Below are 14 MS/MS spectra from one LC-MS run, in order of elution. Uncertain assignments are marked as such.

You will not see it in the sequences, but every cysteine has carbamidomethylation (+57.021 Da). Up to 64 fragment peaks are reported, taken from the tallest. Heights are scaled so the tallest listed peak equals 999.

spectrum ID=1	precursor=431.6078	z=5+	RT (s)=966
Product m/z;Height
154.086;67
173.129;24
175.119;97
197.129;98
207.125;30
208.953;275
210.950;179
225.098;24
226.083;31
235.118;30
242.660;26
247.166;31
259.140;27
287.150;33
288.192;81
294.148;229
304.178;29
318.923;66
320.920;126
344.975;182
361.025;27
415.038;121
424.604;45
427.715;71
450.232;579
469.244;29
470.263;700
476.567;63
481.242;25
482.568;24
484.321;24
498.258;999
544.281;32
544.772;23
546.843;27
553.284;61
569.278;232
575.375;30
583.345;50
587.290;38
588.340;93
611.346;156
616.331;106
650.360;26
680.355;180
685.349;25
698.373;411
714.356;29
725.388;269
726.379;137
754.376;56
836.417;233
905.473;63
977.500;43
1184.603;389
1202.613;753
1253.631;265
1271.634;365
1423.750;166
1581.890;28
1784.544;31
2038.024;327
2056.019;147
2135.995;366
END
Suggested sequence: FRGHLSSS(ph)PQRPHHSSTR (moderate); FRGHLSS(ph)SPQRPHHSSTR (very weak)
Protein: Myelin basic protein (mbpa, A0A6P6RKG4)
Residues: 43-60
Ion assignments, taking the likeliest candidate:
| m/z | ion |
|---|---|
| 175.119 | y1 |
| 450.232 | y4 |
| 587.290 | y5 |
| 294.148 | y5²⁺ |
| 977.500 | y8 |
| 553.284 | y9²⁺ |
| 1202.613 | y10 |
| 304.178 | b2 |
| 498.258 | b4 |
| 611.346 | b5 |
| 698.373 | b6 |
| 259.140 | y2-NH3 |
| 569.278 | y5-H2O |
| 544.281 | y9-H2O²⁺ |
| 544.772 | y9-NH3²⁺ |
| 1184.603 | y10-H2O |
| 1271.634 | y11-H3PO4 |
| 287.150 | b2-NH3 |
| 427.715 | b8-H3PO4²⁺ |
| 470.263 | a4 |
| 583.345 | a5 |
| 207.125 | PH-CO internal |
| 225.098 | HS internal |
| 235.118 | PH internal |
| 616.331 | PQRPH internal |

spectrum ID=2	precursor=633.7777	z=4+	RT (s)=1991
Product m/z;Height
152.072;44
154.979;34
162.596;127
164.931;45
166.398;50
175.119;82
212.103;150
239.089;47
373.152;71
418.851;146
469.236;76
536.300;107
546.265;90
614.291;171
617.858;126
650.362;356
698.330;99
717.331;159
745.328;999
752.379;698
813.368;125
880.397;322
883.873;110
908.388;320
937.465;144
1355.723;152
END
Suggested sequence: DRPSSAMYPNMTEN(deam)GQPTNHQR (moderate); DRPSSAMYPN(deam)MTENGQPTNHQR (very weak)
Ion assignments, taking the likeliest candidate:
| m/z | ion |
|---|---|
| 175.119 | y1 |
| 752.379 | y6 |
| 937.465 | y8 |
| 469.236 | y8²⁺ |
| 614.291 | b6 |
| 745.328 | b7 |
| 908.388 | b8 |
| 880.397 | a8 |
| 212.103 | PN internal |

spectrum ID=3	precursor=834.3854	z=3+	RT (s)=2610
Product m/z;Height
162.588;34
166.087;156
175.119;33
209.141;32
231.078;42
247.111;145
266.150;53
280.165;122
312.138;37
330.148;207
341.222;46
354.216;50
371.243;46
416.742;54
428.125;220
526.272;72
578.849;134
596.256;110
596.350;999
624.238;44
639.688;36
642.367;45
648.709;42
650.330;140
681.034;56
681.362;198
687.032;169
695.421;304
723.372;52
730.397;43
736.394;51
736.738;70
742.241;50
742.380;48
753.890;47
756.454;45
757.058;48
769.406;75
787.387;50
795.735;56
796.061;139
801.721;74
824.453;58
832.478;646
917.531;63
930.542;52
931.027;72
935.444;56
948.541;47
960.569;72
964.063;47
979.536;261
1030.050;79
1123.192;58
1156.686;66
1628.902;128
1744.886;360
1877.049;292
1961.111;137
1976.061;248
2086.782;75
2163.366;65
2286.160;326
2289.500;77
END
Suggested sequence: VM(ox)T(ph)PVTS(ph)GKTS(ph)PVKHVPQPVR (weak); VM(ox)T(ph)PVT(ph)SGKTS(ph)PVKHVPQPVR (very weak); VM(ox)T(ph)PVTS(ph)GKT(ph)SPVKHVPQPVR (very weak); VM(ox)T(ph)PVT(ph)SGKT(ph)SPVKHVPQPVR (very weak)
Ion assignments, taking the likeliest candidate:
| m/z | ion |
|---|---|
| 175.119 | y1 |
| 371.243 | y3 |
| 596.350 | y5 |
| 695.421 | y6 |
| 832.478 | y7 |
| 416.742 | y7²⁺ |
| 960.569 | y8 |
| 1156.686 | y10 |
| 578.849 | y10²⁺ |
| 247.111 | b2 |
| 428.125 | b3 |
| 624.238 | b5 |
| 354.216 | y3-NH3 |
| 1976.061 | y18-H3PO4 |
| 330.148 | b3-H3PO4 |
| 526.272 | b5-H3PO4 |
| 801.721 | precursor-H3PO4³⁺ |

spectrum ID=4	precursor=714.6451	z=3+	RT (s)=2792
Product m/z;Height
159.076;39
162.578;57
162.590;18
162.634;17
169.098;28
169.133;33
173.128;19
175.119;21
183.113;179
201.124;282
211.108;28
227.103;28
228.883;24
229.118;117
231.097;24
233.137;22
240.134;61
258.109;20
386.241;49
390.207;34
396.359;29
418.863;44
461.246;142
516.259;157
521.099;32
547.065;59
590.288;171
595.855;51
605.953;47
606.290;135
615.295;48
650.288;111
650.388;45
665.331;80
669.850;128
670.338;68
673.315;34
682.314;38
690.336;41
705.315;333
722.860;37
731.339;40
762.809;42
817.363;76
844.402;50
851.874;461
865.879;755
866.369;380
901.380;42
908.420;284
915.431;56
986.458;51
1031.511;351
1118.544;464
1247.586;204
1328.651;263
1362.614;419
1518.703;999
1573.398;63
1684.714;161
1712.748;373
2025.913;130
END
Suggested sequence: EVIS(ph)N(deam)GVDESPTKDEASQR (strong)
Molecular formula: C83H137N24O40P
Matched intensity: 54%
Protein: Neurofilament medium polypeptide-like (LOC113064186, A0A6P6M1L2)
Residues: 755-773
Order not fixed by the main ion series: E1-V2, I3-S4, P11-K13, S17-Q18
Ion assignments:
| m/z | ion |
|---|---|
| 175.119 | y1 |
| 390.207 | y3 |
| 461.246 | y4 |
| 590.288 | y5 |
| 705.315 | y6 |
| 1031.511 | y9 |
| 516.259 | y9²⁺ |
| 1118.544 | y10 |
| 1247.586 | y11 |
| 1362.614 | y12 |
| 731.339 | y13²⁺ |
| 1518.703 | y14 |
| 817.363 | y15²⁺ |
| 229.118 | b2 |
| 615.295 | y11-H2O²⁺ |
| 851.874 | y16-H3PO4²⁺ |
| 908.420 | y17-H3PO4²⁺ |
| 211.108 | b2-H2O |
| 201.124 | a2 |
| 159.076 | AS internal |

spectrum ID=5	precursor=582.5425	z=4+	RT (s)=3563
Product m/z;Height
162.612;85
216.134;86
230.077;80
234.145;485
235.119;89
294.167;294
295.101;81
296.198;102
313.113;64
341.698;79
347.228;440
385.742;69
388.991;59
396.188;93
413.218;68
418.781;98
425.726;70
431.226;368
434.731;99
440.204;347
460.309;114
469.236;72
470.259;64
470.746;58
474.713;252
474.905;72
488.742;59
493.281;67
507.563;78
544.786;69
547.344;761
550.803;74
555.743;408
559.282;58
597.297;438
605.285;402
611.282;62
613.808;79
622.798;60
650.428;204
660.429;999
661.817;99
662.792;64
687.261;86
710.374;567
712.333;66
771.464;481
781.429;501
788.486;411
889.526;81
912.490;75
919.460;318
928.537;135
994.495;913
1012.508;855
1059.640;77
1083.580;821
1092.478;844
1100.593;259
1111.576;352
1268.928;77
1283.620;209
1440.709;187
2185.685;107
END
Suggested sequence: HRHPSLASS(ph)GVN(deam)GGTQLSILSK (moderate); HRHPS(ph)LASSGVNGGTQLSILSK as its M+1 isotope (very weak)
Ion assignments, taking the likeliest candidate:
| m/z | ion |
|---|---|
| 234.145 | y2 |
| 347.228 | y3 |
| 460.309 | y4 |
| 547.344 | y5 |
| 660.429 | y6 |
| 788.486 | y7 |
| 889.526 | y8 |
| 294.167 | b2 |
| 431.226 | b3 |
| 555.743 | b10²⁺ |
| 605.285 | b11²⁺ |
| 662.792 | b12²⁺ |
| 216.134 | y2-H2O |
| 771.464 | y7-NH3 |
| 385.742 | y7-H2O²⁺ |
| 928.537 | y9-H2O |
| 493.281 | y10-H2O²⁺ |
| 1100.593 | y11-H2O |
| 550.803 | y11-H2O²⁺ |
| 413.218 | b3-H2O |
| 597.297 | b5-H2O |
| 434.731 | b8-H2O²⁺ |
| 1012.508 | b10-H3PO4 |
| 1092.478 | b10-H2O |
| 1111.576 | b11-H3PO4 |
| 613.808 | b12-H3PO4²⁺ |
| 1283.620 | b13-H3PO4 |
| 230.077 | N(deam)GG internal |
| 235.119 | HP internal |

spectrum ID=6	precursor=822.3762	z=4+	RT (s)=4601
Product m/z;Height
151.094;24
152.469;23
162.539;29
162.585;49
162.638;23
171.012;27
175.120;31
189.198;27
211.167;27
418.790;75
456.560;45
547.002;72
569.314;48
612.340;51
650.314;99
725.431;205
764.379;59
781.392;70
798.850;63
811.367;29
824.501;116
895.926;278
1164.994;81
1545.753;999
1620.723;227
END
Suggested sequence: RSPLGTLVCGS(ph)SAEGLTETGPHGCPDSGLHR as its M+1 isotope (weak); RSPLGTLVCGSS(ph)AEGLTETGPHGCPDSGLHR as its M+1 isotope (weak)
Protein: Zinc finger protein 395-like (LOC113099650, A0A6P6PHV8)
Residues: 10-40
Ion assignments, taking the likeliest candidate:
| m/z | ion |
|---|---|
| 175.120 | y1 |
| 569.314 | y5 |
| 781.392 | y7 |
| 1620.723 | y15 |
| 895.926 | y17²⁺ |
| 612.340 | b6 |
| 725.431 | b7 |
| 824.501 | b8 |
| 764.379 | y7-NH3 |
| 162.585 | b3-NH3²⁺ |

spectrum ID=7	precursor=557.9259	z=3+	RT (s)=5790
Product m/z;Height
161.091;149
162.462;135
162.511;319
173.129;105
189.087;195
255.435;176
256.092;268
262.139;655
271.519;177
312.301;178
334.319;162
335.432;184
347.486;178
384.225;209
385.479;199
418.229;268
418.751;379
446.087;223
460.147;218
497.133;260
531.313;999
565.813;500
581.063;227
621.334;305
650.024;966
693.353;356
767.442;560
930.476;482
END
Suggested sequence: STS(ph)GESLYHVLGVDK (moderate); STSGES(ph)LYHVLGVDK (very weak)
Ion assignments, taking the likeliest candidate:
| m/z | ion |
|---|---|
| 262.139 | y2 |
| 418.229 | y4 |
| 531.313 | y5 |
| 767.442 | y7 |
| 384.225 | y7²⁺ |
| 565.813 | y10²⁺ |
| 189.087 | b2 |
| 621.334 | y11-H2O²⁺ |
| 693.353 | y13-H3PO4²⁺ |
| 161.091 | a2 |

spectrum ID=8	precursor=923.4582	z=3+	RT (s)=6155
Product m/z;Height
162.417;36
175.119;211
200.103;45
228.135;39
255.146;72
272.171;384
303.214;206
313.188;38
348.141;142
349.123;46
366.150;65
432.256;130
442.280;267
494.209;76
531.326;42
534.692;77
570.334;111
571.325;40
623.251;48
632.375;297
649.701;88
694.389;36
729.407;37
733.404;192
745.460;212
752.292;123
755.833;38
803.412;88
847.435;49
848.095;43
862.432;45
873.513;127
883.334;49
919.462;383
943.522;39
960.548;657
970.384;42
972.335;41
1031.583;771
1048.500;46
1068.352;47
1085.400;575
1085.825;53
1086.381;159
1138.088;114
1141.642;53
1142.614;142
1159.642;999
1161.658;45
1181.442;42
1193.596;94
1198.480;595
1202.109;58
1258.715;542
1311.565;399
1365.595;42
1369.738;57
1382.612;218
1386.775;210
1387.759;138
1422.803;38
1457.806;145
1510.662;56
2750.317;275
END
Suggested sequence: NNHQEEMSDLLAQVQASQITVEKR (moderate)
Ion assignments:
| m/z | ion |
|---|---|
| 175.119 | y1 |
| 303.214 | y2 |
| 432.256 | y3 |
| 531.326 | y4 |
| 632.375 | y5 |
| 745.460 | y6 |
| 873.513 | y7 |
| 960.548 | y8 |
| 1031.583 | y9 |
| 1159.642 | y10 |
| 1258.715 | y11 |
| 1386.775 | y12 |
| 1457.806 | y13 |
| 729.407 | y13²⁺ |
| 943.522 | y17²⁺ |
| 1138.088 | y20²⁺ |
| 1202.109 | y21²⁺ |
| 847.435 | y22³⁺ |
| 366.150 | b3 |
| 494.209 | b4 |
| 623.251 | b5 |
| 752.292 | b6 |
| 883.334 | b7 |
| 970.384 | b8 |
| 1085.400 | b9 |
| 1198.480 | b10 |
| 1311.565 | b11 |
| 1382.612 | b12 |
| 1510.662 | b13 |
| 755.833 | b13²⁺ |
| 1141.642 | y10-H2O |
| 1142.614 | y10-NH3 |
| 571.325 | y10-H2O²⁺ |
| 1369.738 | y12-NH3 |
| 1193.596 | y21-NH3²⁺ |
| 348.141 | b3-H2O |
| 349.123 | b3-NH3 |
| 1068.352 | b9-NH3 |
| 534.692 | b9-NH3²⁺ |
| 1181.442 | b10-NH3 |
| 1365.595 | b12-NH3 |
| 200.103 | AQ internal |
| 228.135 | QV internal |
| 313.188 | LAQ internal |

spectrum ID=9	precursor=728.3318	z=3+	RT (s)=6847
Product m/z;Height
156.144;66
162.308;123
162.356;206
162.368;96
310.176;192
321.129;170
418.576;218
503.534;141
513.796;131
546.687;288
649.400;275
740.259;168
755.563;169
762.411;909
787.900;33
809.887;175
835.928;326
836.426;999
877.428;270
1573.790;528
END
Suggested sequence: S(ph)SGSNPFLDIAHDPNAAVYK (very weak); SS(ph)GSNPFLDIAHDPNAAVYK (very weak); SSGS(ph)NPFLDIAHDPNAAVYK (very weak)
Protein: PH and SEC7 domain-containing protein 2 (psd3l, A0A6P6Q5W6)
Residues: 924-943
Ion assignments, taking the likeliest candidate:
| m/z | ion |
|---|---|
| 310.176 | y2 |
| 762.411 | y7 |
| 877.428 | y8 |
| 1573.790 | y14 |
| 835.928 | y15²⁺ |

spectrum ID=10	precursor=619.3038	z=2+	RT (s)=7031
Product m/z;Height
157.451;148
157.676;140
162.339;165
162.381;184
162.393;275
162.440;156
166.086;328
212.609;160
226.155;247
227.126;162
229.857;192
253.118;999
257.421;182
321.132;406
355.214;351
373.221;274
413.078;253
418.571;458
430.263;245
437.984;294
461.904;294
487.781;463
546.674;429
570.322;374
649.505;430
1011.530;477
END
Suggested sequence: KPFKLS(ph)GFSF (strong); KPFKLSGFS(ph)F (very weak)
Molecular formula: C58H85N12O16P
Matched intensity: 43%
Order not fixed by the main ion series: K1-P2, K4-F8
Ion assignments, taking the likeliest candidate:
| m/z | ion |
|---|---|
| 166.086 | y1 |
| 253.118 | y2 |
| 226.155 | b2 |
| 373.221 | b3 |
| 1011.530 | y9-H3PO4 |
| 355.214 | b3-H2O |
| 487.781 | b9-H3PO4²⁺ |
| 570.322 | precursor-H3PO4²⁺ |

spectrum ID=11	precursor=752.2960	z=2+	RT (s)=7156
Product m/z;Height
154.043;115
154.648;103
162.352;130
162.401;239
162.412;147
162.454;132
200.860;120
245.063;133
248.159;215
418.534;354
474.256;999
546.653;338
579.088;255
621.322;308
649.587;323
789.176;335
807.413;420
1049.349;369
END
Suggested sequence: GS(ph)PDMEWFPETK (strong)
Molecular formula: C64H91N14O24PS
Matched intensity: 39%
Order not fixed by the main ion series: G1-E6, P9-E10, T11-K12
Ion assignments:
| m/z | ion |
|---|---|
| 248.159 | y2 |
| 474.256 | y4 |
| 621.322 | y5 |
| 807.413 | y6 |

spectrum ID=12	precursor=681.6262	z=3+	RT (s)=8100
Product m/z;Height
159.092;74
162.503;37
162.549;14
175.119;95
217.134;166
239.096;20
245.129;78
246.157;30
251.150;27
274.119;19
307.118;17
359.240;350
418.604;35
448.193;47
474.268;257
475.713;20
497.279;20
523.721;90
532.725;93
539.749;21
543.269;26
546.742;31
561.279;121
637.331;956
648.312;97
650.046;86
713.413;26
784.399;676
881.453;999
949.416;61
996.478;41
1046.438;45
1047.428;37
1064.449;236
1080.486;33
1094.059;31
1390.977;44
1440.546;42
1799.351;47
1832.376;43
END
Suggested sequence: GS(ph)PSHLSWDDPFYDIAR (moderate); GSPS(ph)HLSWDDPFYDIAR (very weak)
Protein: Rho GTPase-activating protein 1-like (LOC113051460, A0A6P6KFY1)
Residues: 53-69
Ion assignments, taking the likeliest candidate:
| m/z | ion |
|---|---|
| 175.119 | y1 |
| 246.157 | y2 |
| 359.240 | y3 |
| 474.268 | y4 |
| 637.331 | y5 |
| 784.399 | y6 |
| 881.453 | y7 |
| 996.478 | y8 |
| 448.193 | b5-H3PO4 |
| 561.279 | b6-H3PO4 |
| 648.312 | b7-H3PO4 |
| 949.416 | b9-H3PO4 |
| 1064.449 | b10-H3PO4 |
| 532.725 | b10-H3PO4²⁺ |
| 217.134 | PF-CO internal |
| 245.129 | PF internal |
| 251.150 | HL internal |
| 274.119 | SW internal |
| 159.092 | W immonium |

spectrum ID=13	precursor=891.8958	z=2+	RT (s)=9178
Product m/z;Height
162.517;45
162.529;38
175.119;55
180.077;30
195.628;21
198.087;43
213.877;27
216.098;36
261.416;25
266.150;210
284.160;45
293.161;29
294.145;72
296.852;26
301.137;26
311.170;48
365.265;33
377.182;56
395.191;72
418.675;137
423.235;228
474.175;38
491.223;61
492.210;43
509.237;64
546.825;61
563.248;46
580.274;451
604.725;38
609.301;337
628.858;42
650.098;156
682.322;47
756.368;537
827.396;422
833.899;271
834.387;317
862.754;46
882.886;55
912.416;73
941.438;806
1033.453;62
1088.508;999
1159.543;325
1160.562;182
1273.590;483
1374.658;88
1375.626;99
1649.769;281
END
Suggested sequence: QS(ph)LTNAFNAFGETFR (strong); QSLT(ph)NAFNAFGETFR (very weak)
Molecular formula: C76H112N21O27P
Matched intensity: 64%
Protein: Synapsin-1 (LOC113068125, A0A6P6MJE6)
Residues: 664-678
Order not fixed by the main ion series: Q1-L3, G11-E12, T13-F14
Ion assignments, taking the likeliest candidate:
| m/z | ion |
|---|---|
| 175.119 | y1 |
| 423.235 | y3 |
| 609.301 | y5 |
| 756.368 | y6 |
| 827.396 | y7 |
| 941.438 | y8 |
| 1088.508 | y9 |
| 1159.543 | y10 |
| 580.274 | y10²⁺ |
| 1273.590 | y11 |
| 1374.658 | y12 |
| 198.087 | b2-H3PO4 |
| 311.170 | b3-H3PO4 |
| 882.886 | precursor-H2O²⁺ |
| 216.098 | TN internal |

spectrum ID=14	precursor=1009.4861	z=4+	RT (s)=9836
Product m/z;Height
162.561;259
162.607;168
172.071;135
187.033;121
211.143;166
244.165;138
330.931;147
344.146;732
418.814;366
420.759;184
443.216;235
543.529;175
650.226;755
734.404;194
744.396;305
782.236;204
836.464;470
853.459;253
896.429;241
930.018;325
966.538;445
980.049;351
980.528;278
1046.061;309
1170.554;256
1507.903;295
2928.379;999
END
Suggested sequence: DDLVSEYS(ph)PISEISQNSMTSVALGDIHVLTGQVSHPK as its M+1 isotope (very weak); DDLVSEYSPISEIS(ph)QNSMTSVALGDIHVLTGQVSHPK as its M+1 isotope (very weak); DDLVSEYSPIS(ph)EISQNSMTSVALGDIHVLTGQVSHPK as its M+1 isotope (very weak)
Ion assignments, taking the likeliest candidate:
| m/z | ion |
|---|---|
| 244.165 | y2 |
| 853.459 | y8 |
| 966.538 | y9 |
| 744.396 | y14²⁺ |
| 836.464 | y16²⁺ |
| 980.049 | y19²⁺ |
| 344.146 | b3 |
| 443.216 | b4 |
| 734.404 | y7-H2O |

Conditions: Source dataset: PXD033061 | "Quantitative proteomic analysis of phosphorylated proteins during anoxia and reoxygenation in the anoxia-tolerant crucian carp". Sampled organism(s): Carassius carassius. The study asks how protein phosphorylation in the brain and liver of the anoxia-tolerant crucian carp changes during anoxia and reoxygenation. Fish were kept 5 days in normoxia, 5 days in anoxia, or 5 days in anoxia followed by 1 day of reoxygenation, and phosphopeptides were quantified label-free. This deposit holds only brain runs. Sample details: material: brain; extract: phosphopeptides (TiO2 enrichment). Protein cleavage by trypsin. Recorded on Q Exactive.